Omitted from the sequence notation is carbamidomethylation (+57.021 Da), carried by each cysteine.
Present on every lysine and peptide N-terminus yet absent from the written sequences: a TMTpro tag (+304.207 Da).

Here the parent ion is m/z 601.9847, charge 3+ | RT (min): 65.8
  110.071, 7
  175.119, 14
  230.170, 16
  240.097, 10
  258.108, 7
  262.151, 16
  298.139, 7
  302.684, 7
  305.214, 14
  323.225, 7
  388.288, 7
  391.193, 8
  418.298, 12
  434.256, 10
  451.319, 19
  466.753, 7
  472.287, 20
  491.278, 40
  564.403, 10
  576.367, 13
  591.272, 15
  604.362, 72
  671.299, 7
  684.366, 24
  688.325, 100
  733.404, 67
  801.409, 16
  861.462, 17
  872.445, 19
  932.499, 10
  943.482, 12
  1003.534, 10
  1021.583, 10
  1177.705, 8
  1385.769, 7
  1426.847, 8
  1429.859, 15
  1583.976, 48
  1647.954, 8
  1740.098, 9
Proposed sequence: EGLEQAALPAEESR
ID confidence: firm, 99%
Next best: none
Chemical formula: C70[13C]7H127N19[15N]2O28 | Calculated monoisotopic mass: 1802.9335 Da | Explained intensity: 66% | Source protein: Thioredoxin-related transmembrane protein 4 (Tmx4, Q8C0L0) | Species: Mus musculus | Observed mass: 1802.932 Da | Specificity: one end was not made by the enzyme | Stretches of unproven order: A10-E11
Annotated peaks:
688.325  y6
604.362  b3
733.404  b4
491.278  b2
872.445  y8
861.462  b5
262.151  y2
801.409  y7
591.272  y5
305.214  whole tag
175.119  y1
576.367  a3
943.482  y9
932.499  b6
1003.534  b7
240.097  internal-EQ-18
434.256  b1
391.193  y3
671.299  y6-17
258.108  internal-EQ
298.139  internal-PAE

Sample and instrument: Material from Mus musculus was analysed. The sample: material: chondrocytes; extract: total protein (unenriched); fraction: 10. The protein sample was treated with trypsin for digestion. The experiment used Orbitrap Fusion Lumos as its mass spectrometer.